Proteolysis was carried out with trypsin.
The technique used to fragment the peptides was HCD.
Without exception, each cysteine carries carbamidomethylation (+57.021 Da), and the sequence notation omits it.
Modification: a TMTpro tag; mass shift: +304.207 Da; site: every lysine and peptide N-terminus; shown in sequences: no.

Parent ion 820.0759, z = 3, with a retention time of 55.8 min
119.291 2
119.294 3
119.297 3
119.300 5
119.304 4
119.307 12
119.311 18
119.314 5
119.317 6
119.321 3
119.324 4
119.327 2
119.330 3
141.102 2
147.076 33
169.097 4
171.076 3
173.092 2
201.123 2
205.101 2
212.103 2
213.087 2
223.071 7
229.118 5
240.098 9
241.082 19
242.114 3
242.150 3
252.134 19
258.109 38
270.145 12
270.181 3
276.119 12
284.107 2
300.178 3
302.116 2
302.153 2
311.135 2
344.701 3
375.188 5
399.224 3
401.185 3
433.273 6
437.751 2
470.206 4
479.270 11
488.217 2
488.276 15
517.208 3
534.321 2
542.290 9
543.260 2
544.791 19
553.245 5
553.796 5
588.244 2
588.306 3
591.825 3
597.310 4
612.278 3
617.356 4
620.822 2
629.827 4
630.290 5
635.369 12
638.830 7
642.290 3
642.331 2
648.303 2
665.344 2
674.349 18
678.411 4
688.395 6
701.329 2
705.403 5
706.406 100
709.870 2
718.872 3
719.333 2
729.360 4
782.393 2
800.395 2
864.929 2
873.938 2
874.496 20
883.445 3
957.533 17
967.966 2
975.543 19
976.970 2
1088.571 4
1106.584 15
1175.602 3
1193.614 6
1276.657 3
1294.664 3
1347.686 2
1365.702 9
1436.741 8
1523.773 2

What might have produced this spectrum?
QTTAPATMSTAASGTTMGLVEQ - confident

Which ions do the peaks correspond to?
- internal-AP-CO, 141.102
- y(1), 147.076
- internal-AP, 169.097
- internal-TA, 173.092
- internal-VE-CO, 201.123
- internal-VE, 229.118
- internal-TAP-H2O, 252.134
- y(2)-H2O, 258.109
- internal-TAP, 270.145
- internal-GLV, 270.181
- y(2), 276.119
- internal-MGL, 302.153
- y(3), 375.188
- internal-GLVE, 399.224
- internal-PATM, 401.185
- b(1), 433.273
- internal-PATMS, 488.217
- y(4), 488.276
- b(2), 534.321
- b(3)-H2O, 617.356
- b(3), 635.369
- a(4), 678.411
- b(4)-H2O, 688.395
- b(4), 706.406
- b(6), 874.496
- b(7)-H2O, 957.533
- b(7), 975.543
- b(8)-H2O, 1088.571
- b(8), 1106.584
- b(9)-H2O, 1175.602
- b(9), 1193.614
- b(10)-H2O, 1276.657
- b(10), 1294.664
- b(11)-H2O, 1347.686
- b(11), 1365.702
- b(12), 1436.741
- b(13), 1523.773

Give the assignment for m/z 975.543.
m/z 975.543 is b(7): the first 7 residues (QTTAPAT), charge 1+.

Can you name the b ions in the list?
b1, b2, b3, b4, b6, b7, b8, b9, b10, b11, b12 and b13.

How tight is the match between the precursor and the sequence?
The calculated value is m/z 820.0757, and the resulting error is +0.3 ppm.